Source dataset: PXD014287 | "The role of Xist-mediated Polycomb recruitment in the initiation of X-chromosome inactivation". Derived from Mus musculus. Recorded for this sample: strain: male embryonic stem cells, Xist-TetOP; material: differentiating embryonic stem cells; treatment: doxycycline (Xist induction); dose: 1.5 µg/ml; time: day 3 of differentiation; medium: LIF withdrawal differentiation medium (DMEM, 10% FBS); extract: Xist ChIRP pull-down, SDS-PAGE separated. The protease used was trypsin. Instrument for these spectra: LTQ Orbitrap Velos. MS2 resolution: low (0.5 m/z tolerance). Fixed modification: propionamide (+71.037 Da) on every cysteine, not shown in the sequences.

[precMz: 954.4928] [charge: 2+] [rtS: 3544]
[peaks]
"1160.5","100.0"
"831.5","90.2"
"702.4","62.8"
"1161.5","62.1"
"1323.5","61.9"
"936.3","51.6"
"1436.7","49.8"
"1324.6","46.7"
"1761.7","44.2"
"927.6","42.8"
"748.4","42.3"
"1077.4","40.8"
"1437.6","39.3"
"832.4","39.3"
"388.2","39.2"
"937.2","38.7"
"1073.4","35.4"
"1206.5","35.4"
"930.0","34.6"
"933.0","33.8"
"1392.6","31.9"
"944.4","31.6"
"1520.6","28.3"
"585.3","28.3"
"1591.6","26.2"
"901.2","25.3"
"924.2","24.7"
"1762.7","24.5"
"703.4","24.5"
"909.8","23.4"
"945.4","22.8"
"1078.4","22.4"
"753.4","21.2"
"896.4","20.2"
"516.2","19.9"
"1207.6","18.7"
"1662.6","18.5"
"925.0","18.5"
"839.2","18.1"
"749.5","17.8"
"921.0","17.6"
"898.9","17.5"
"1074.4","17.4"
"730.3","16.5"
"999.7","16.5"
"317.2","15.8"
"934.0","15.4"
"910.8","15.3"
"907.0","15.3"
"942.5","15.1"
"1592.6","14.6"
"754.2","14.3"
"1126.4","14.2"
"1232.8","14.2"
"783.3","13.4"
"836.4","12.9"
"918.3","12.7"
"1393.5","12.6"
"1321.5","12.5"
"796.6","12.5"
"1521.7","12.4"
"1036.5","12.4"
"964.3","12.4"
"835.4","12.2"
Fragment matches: 317.2 y3, 388.2 y4, 516.2 y5, 702.4 y7, 831.5 y8, 944.4 y9, 1073.4 y10, 1160.5 y11, 1323.5 y12, 1436.7 y13, 585.3 b6, 748.4 b7, 835.4 b8, 964.3 b9, 1077.4 b10, 1206.5 b11, 1321.5 b12, 1392.6 b13, 1520.6 b14, 1591.6 b15, 1662.6 b16, 1761.7 b17, 730.3 b7-H2O, 703.4 y7 M+1, 749.5 b7 M+1, 832.4 y8 M+1, 1074.4 y10 M+1, 1078.4 b10 M+1, 1161.5 y11 M+1, 1207.6 b11 M+1, 1324.6 y12 M+1, 1393.5 b13 M+1, 1437.6 y13 M+1, 1521.7 b14 M+1, 1592.6 b15 M+1, 1762.7 b17 M+1
Best match: GMALVLYSEIEDAQAAVK (very high, 99%)
Mods: none | Chemical formula: C84H138N20O28S | Theoretical neutral mass: 1906.9710 Da | Source protein: Msx2-interacting protein (Spen, Q62504) | Position in protein: 554-571 | Species: Mus musculus